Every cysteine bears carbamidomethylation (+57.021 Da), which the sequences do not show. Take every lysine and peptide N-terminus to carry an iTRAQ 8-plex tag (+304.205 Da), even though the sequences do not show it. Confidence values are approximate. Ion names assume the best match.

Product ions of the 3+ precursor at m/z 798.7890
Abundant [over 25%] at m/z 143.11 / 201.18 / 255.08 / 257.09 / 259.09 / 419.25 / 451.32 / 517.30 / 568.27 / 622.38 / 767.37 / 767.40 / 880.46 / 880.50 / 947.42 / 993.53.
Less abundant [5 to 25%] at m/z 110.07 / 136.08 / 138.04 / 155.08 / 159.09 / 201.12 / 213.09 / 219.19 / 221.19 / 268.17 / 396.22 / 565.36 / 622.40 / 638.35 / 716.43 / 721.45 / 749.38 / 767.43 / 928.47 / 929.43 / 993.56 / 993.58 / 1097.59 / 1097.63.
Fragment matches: 396.22 = int. PGLQ; 451.32 = y1; 565.36 = y2; 568.27 = int. PGLQGD; 622.38 = y3; 638.35 = b3; 721.45 = y4; 749.38 = b4-H2O; 767.40 = b4; 880.46 = b5; 993.56 = b6
Likeliest peptide: TMTEIIPGLQGDIVGNK (prob. 99%)
Modifications: only the fixed ones; Elemental formula: C91[13C]14H180N26[15N]2O32S; Precursor mass error: +0.1 ppm; Explained intensity: 34%; Backbone bonds with an ion: 8 of 16; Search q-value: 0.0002; Neutral mass: 2393.345 Da

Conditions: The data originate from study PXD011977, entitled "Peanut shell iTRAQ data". The sample was obtained from Arachis hypogaea. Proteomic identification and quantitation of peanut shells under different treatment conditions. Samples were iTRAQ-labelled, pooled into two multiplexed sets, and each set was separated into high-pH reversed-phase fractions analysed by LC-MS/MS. Enzymatic digestion was performed using trypsin. Instrument used: TripleTOF 5600.